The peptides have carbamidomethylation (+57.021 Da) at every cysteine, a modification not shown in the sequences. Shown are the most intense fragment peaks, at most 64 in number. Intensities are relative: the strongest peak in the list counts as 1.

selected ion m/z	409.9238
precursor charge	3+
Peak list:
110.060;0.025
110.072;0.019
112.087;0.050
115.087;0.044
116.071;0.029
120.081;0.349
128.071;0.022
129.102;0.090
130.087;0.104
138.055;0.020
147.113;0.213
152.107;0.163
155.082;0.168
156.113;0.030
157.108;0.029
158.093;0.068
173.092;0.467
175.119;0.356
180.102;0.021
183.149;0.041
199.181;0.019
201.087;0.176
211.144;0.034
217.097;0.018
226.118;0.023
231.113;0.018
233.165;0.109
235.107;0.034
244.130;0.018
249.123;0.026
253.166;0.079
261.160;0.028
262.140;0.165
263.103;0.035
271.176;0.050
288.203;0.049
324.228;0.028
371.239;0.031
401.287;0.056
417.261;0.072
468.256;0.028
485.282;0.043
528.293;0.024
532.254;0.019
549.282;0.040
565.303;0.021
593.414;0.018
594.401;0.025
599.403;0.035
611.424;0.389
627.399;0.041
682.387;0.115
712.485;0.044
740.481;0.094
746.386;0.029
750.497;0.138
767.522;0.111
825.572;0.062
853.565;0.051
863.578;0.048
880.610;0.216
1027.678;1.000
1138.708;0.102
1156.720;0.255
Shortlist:
#1 AEFLRPILLR, 0.99
Mods: none; Error: -0.3 ppm; Share of listed intensity explained: 67%; Backbone bonds with an ion: 8 of 9; Protein's organism: Spodoptera frugiperda; Precursor neutral mass: 1226.750 Da; Residues whose order the peaks leave open: P6-I7
Peak identities: 112.09 immonium R-NH3 | 120.08 immonium F | 157.11 y1-H2O | 158.09 y1-NH3 | 173.09 a2 | 175.12 y1 | 183.15 internal-PI-CO | 201.09 b2 | 211.14 internal-PI | 233.17 internal-FL-CO | 261.16 internal-FL | 271.18 y2-NH3 | 288.20 y2 | 324.23 internal-PIL | 401.29 y3 | 417.26 internal-FLR | 594.40 y5-NH3 | 611.42 y5 | 750.50 y6-NH3 | 767.52 y6 | 863.58 y7-NH3 | 880.61 y7 | 1027.68 y8 | 1138.71 y9-H2O | 1156.72 y9

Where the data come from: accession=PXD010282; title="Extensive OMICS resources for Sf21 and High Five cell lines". Species in the dataset: Spodoptera frugiperda and Trichoplusia ni. Proteolytic enzyme: trypsin. Where isotope peaks gave a fragment's charge, it was converted to its singly charged m/z.